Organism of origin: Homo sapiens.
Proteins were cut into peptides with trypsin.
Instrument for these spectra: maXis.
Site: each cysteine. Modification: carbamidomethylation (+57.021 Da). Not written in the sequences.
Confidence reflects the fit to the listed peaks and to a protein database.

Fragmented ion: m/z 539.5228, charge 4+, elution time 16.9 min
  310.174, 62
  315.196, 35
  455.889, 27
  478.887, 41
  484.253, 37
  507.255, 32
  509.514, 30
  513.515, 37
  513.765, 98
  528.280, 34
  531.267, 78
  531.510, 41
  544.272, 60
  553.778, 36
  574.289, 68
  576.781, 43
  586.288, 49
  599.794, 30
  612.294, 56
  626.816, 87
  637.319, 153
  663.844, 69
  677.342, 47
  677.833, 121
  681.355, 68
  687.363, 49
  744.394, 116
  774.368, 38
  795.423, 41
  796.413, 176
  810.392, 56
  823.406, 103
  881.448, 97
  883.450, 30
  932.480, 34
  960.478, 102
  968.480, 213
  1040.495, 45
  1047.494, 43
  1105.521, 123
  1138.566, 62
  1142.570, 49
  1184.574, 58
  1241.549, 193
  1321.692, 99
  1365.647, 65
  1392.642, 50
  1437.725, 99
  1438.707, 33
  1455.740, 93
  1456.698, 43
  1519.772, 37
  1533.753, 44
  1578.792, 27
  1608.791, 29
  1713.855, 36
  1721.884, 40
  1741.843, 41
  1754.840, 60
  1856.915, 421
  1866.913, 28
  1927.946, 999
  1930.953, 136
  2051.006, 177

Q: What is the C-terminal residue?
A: Lysine (K)

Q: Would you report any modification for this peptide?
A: No modifications to list.

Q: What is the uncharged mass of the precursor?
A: Using (m/z − 1.00728) × 4, the mass is 2154.062 Da.

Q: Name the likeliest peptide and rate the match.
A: NLASRPYTFHSHGITYYK
Confidence in the match: 99%

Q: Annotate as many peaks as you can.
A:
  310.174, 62 [y2]
  315.196, 35 [n/a]
  455.889, 27 [n/a]
  478.887, 41 [n/a]
  484.253, 37 [n/a]
  507.255, 32 [n/a]
  509.514, 30 [n/a]
  513.515, 37 [n/a]
  513.765, 98 [n/a]
  528.280, 34 [n/a]
  531.267, 78 [n/a]
  531.510, 41 [n/a]
  544.272, 60 [y9-H2O++]
  553.778, 36 [n/a]
  574.289, 68 [y4]
  576.781, 43 [n/a]
  586.288, 49 [n/a]
  599.794, 30 [n/a]
  612.294, 56 [n/a]
  626.816, 87 [y10++]
  637.319, 153 [n/a]
  663.844, 69 [n/a]
  677.342, 47 [y11++]
  677.833, 121 [n/a]
  681.355, 68 [n/a]
  687.363, 49 [y5]
  744.394, 116 [y6]
  774.368, 38 [n/a]
  795.423, 41 [n/a]
  796.413, 176 [n/a]
  810.392, 56 [n/a]
  823.406, 103 [n/a]
  881.448, 97 [y7]
  883.450, 30 [n/a]
  932.480, 34 [n/a]
  960.478, 102 [n/a]
  968.480, 213 [y8]
  1040.495, 45 [n/a]
  1047.494, 43 [n/a]
  1105.521, 123 [y9]
  1138.566, 62 [n/a]
  1142.570, 49 [n/a]
  1184.574, 58 [n/a]
  1241.549, 193 [n/a]
  1321.692, 99 [n/a]
  1365.647, 65 [n/a]
  1392.642, 50 [n/a]
  1437.725, 99 [n/a]
  1438.707, 33 [n/a]
  1455.740, 93 [n/a]
  1456.698, 43 [n/a]
  1519.772, 37 [n/a]
  1533.753, 44 [n/a]
  1578.792, 27 [n/a]
  1608.791, 29 [n/a]
  1713.855, 36 [n/a]
  1721.884, 40 [n/a]
  1741.843, 41 [n/a]
  1754.840, 60 [n/a]
  1856.915, 421 [y15]
  1866.913, 28 [n/a]
  1927.946, 999 [y16]
  1930.953, 136 [n/a]
  2051.006, 177 [n/a]

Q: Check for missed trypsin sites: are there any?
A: Zero missed sites.

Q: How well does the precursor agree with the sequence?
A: The theoretical value, m/z 539.5234, yields a relative error of -1.2 ppm.

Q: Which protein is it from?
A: Ceruloplasmin (CP, P00450), residues 111 to 128.